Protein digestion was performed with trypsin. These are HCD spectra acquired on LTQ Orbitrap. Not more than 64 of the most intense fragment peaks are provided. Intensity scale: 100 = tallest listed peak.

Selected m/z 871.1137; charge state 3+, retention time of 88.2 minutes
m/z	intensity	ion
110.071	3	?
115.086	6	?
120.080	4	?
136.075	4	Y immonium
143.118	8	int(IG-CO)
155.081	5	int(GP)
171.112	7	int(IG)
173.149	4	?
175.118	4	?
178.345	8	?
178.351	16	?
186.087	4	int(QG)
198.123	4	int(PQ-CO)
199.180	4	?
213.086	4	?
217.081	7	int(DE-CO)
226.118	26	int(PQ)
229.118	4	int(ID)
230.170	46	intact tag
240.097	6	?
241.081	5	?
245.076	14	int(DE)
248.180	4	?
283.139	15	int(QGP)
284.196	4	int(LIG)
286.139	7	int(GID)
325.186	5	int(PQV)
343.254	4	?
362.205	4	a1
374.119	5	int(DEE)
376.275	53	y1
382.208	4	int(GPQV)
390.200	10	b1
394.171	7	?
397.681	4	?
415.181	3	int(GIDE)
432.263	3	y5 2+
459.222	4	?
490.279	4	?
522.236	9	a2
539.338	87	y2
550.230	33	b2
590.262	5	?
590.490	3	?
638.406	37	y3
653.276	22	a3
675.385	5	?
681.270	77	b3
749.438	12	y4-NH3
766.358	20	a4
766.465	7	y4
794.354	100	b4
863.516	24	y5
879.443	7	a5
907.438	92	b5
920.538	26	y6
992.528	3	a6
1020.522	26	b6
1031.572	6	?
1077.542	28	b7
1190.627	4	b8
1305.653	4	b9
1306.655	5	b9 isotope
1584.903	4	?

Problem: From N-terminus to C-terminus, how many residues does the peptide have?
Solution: Residue count: 18.

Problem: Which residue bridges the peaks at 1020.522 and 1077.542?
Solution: The gap equals 57.020 and corresponds to glycine (G), which has a residue mass of 57.021.

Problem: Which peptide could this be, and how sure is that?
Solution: (+229.16)-C(+57.02)C(+57.02)MILIGIDEEQGPQVYK(+229.16) (very strong, 99%)